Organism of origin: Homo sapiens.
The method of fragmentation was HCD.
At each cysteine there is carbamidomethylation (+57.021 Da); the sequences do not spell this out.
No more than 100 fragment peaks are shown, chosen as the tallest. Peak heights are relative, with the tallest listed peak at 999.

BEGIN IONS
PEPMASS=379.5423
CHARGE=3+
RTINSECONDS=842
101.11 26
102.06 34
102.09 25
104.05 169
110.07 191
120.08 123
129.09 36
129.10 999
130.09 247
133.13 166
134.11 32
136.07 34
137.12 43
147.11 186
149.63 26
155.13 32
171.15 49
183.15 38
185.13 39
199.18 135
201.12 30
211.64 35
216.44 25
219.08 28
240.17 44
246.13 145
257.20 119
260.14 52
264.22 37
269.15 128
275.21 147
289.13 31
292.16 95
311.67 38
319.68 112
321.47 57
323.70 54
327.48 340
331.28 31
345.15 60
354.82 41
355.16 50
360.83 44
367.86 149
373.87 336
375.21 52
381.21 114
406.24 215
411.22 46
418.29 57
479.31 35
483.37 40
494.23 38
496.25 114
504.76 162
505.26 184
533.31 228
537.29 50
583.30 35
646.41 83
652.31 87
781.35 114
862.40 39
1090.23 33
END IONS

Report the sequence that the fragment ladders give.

Charge 3+ and m/z 379.5423 put the neutral mass of the precursor at 1135.605 Da.

y series, C-terminal end first, starting from the mass of water plus a proton (19.018):
y1 147.11: +128.09 = K
y2 275.21: +128.10 = K
y3 406.24: +131.03 = M
y4 537.29: +131.05 = M
y5 652.31: +115.02 = D
y6 781.35: +129.04 = E
Delta (MH+ - last y): 355.26 = residues left unassigned

In the b series, reading runs from the N-terminus and begins at a proton (1.007):
b2 257.20: +256.19 = possibly K + K
b? 862.40: +605.20 = residues left unassigned
(MH+ - H2O) less the final b ion: 256.20 = possibly K + K

Given the precursor mass, the b ion at 257.20 and the y ion at 781.35 break bonds that are 99.07 apart: V

These steps get as far as [256.19]VEDMMKK, leaving the gaps open.

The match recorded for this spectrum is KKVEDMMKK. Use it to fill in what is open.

- KK: calculated 256.190, observed 256.19
The peptide's calculated mass is 1135.609 Da.

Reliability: 0.99
Fragment matches: b2++ (129.10) | p-NH3+++ (373.87) | y1-NH3+ (130.09) | y3+ (406.24) | y1+ (147.11) | y8++ isotope (505.26) | imm M (104.05) | y8++ (504.76) | y2+ (275.21) | y4++ (269.15) | b2+ (257.20) | y8-NH3++ (496.25) | y6+ (781.35) | b5-NH3++ (292.16) | y5+ (652.31) | int MK (260.14) | y4+ (537.29) | b2-NH3+ (240.17) | b7+ (862.40) | b5-NH3+ (583.30) | imm E (102.06) | a1+ (101.11)